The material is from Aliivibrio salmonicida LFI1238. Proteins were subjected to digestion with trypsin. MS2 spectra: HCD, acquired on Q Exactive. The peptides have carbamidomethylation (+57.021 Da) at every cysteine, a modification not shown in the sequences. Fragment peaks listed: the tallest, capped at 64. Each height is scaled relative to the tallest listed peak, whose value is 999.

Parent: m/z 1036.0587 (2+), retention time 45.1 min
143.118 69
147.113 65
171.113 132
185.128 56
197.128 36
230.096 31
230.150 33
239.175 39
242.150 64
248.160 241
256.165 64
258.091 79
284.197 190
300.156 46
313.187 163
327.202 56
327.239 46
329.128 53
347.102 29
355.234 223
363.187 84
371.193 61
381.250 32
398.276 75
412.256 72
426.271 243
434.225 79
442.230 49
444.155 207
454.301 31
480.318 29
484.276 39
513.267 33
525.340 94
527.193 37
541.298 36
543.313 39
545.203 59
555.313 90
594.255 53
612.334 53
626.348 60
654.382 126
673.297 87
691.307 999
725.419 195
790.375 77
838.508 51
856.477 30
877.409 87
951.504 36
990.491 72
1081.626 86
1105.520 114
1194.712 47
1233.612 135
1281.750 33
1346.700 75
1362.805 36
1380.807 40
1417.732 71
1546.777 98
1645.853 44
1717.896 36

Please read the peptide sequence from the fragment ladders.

With m/z 1036.0587 and charge 2+, the precursor has a neutral mass of 2070.103 Da.

The y series is read from the C-terminus and starts from water plus a proton (19.018):
y1 147.113: +128.095 = K
y2 248.160: +101.047 = T
y3 363.187: +115.027 = D
y4 434.225: +71.038 = A
y5 594.255: +160.030 = C(+57.02)
y6 691.307: +97.052 = P
y7 790.375: +99.068 = V
y8 877.409: +87.034 = S
y9 990.491: +113.082 = L/I
y10 1105.520: +115.029 = D
y11 1233.612: +128.092 = K
y12 1346.700: +113.088 = L/I
y13 1417.732: +71.032 = A
y14 1546.777: +129.045 = E
y15 1645.853: +99.076 = V
Mass difference, last y ion to MH+: 425.26 = an unresolved gap

b ions in order from the N-terminus, measured from a proton (1.007):
b2 171.113: +170.106 = possibly A + V, or G + L/I
b3 284.197: +113.084 = L/I
b4 355.234: +71.037 = A
b5 426.271: +71.037 = A
b6 525.340: +99.069 = V
b7 654.382: +129.042 = E
b8 725.419: +71.037 = A
b9 838.508: +113.089 = L/I
b11 1081.626: +243.118 = possibly D + K, or G + W, or R + S
b12 1194.712: +113.086 = L/I
b13 1281.750: +87.038 = S
b14 1380.807: +99.057 = V

That gives <170.106>LAAVEALKDLSVPCADTK; these steps do not settle the rest. L stands for leucine or isoleucine, which have the same mass.

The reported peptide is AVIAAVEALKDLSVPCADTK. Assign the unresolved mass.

AV weighs 170.106, for the gap of 170.106.
Calculated mass 2070.103 Da; observed 2070.103 Da.

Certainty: very strong
Peak assignments: y(1) = 147.113; y(2) = 248.160; y(3) = 363.187; y(4) = 434.225; y(5) = 594.255; y(6) = 691.307; y(7) = 790.375; y(8) = 877.409; y(9) = 990.491; y(10) = 1105.520; y(11) = 1233.612; y(12) = 1346.700; y(13) = 1417.732; y(14) = 1546.777; y(15) = 1645.853; b(2) = 171.113; b(3) = 284.197; b(4) = 355.234; b(5) = 426.271; b(6) = 525.340; b(7) = 654.382; b(8) = 725.419; b(9) = 838.508; b(11) = 1081.626; b(12) = 1194.712; b(13) = 1281.750; b(14) = 1380.807; y(2)-18 = 230.150; y(6)-18 = 673.297; b(14)-18 = 1362.805; a(2) = 143.118; a(4) = 327.239; a(5) = 398.276; int(IA) = 185.128; int(VP) = 197.128; int(PC-28) = 230.096; int(AAV) = 242.150; int(IAA) = 256.165; int(PC) = 258.091; int(AVE) = 300.156; int(PCA) = 329.128; int(CAD) = 347.102; int(AAVE) = 371.193; int(PCAD) = 444.155; int(PCADT) = 545.203